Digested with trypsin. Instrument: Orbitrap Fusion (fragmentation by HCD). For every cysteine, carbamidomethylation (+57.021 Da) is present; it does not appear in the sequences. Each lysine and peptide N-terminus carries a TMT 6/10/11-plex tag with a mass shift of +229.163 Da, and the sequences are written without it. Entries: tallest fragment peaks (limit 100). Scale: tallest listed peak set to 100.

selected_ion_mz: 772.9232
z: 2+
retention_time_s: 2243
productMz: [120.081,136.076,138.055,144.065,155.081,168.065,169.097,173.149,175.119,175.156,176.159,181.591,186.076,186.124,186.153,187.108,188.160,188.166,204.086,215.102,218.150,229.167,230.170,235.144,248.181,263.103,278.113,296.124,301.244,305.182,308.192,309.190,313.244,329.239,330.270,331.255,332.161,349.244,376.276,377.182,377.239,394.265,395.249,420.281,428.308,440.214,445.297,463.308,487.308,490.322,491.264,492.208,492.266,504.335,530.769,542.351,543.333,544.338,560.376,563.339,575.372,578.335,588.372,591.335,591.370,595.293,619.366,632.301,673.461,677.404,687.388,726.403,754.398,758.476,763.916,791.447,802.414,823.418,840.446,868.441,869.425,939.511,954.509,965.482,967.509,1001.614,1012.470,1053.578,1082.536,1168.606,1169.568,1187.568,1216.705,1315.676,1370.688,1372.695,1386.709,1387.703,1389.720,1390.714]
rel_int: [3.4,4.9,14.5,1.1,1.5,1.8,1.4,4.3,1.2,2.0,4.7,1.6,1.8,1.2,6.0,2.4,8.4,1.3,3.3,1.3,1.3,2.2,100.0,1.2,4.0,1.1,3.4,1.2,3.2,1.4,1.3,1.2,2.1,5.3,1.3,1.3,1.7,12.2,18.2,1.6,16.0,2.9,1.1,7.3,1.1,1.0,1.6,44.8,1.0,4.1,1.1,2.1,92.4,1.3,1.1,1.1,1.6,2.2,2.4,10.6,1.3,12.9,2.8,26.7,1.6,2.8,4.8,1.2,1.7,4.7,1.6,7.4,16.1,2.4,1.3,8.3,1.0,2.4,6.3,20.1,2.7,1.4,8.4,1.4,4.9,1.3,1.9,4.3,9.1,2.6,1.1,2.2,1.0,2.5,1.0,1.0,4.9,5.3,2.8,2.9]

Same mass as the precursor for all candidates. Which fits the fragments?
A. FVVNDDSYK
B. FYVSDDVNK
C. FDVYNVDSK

C. Series b and y, matched ions: 5 for A, 6 for B and 16 for C.

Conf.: very strong, 99%
Assignments: 230.170 -> tag ion, 492.266 -> b2, 463.308 -> y2, 591.335 -> b3, 868.441 -> b5, 376.276 -> y1, 754.398 -> b4, 377.239 -> b1, 578.335 -> y3, 349.244 -> a1, 563.339 -> a3, 1082.536 -> b7, 954.509 -> y6, 791.447 -> y5, 726.403 -> a4, 840.446 -> a5, 136.076 -> imm. Y, 967.509 -> b6, 677.404 -> y4, 1053.578 -> y7, 278.113 -> int. YN, 120.081 -> imm. F, 1168.606 -> y8, 187.108 -> int. DV-CO, 492.208 -> int. DVYN, 445.297 -> y2-H2O, 377.182 -> int. VYN, 939.511 -> a6, 763.916 -> p-H2O^2+, 215.102 -> int. DV, 1169.568 -> b8